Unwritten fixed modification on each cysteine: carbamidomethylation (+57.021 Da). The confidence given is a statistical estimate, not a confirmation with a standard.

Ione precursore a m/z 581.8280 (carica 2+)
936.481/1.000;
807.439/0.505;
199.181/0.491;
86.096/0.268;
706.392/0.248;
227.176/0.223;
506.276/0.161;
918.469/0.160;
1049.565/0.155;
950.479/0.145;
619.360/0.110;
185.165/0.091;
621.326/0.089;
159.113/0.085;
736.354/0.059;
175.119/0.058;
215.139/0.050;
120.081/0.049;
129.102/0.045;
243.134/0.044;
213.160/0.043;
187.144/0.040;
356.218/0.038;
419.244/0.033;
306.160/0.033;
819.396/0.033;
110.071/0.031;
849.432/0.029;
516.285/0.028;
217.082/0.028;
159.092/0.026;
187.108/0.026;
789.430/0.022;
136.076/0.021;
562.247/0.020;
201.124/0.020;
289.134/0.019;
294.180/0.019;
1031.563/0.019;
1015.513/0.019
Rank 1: LLETSLSIMR
Certainty: 0.99
Formula: C50H91N13O16S
Error: -1.1 ppm
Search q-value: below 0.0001
Protein match: Kinesin heavy chain, putative (TGME49_273560, A0A125YU28)
Residues: 1071-1080
Observed mass: 1161.641 Da
Stretches of unproven order: none
Peak annotations: L/I immonium = 86.096; y1 = 175.119; a2 = 199.181; int. SL = 201.124; int. LE-CO = 215.139; b2 = 227.176; int. LE = 243.134; y2-NH3 = 289.134; y2 = 306.160; b3 = 356.218; y3 = 419.244; y4 = 506.276; y9-H2O++ = 516.285; y5 = 619.360; y6 = 706.392; y7-H2O = 789.430; y7 = 807.439; y8-H2O = 918.469; y8 = 936.481; y9-H2O = 1031.563; y9 = 1049.565

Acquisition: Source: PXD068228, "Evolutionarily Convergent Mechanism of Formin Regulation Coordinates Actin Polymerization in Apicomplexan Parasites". Sample species: Toxoplasma gondii ME49. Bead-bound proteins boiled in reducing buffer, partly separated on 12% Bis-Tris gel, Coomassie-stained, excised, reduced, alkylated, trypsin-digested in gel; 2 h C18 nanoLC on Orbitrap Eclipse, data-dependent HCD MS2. Sample details: strain: ME49; extract: in-gel tryptic digest. enzyme=trypsin. Acquisition instrument: Orbitrap Eclipse.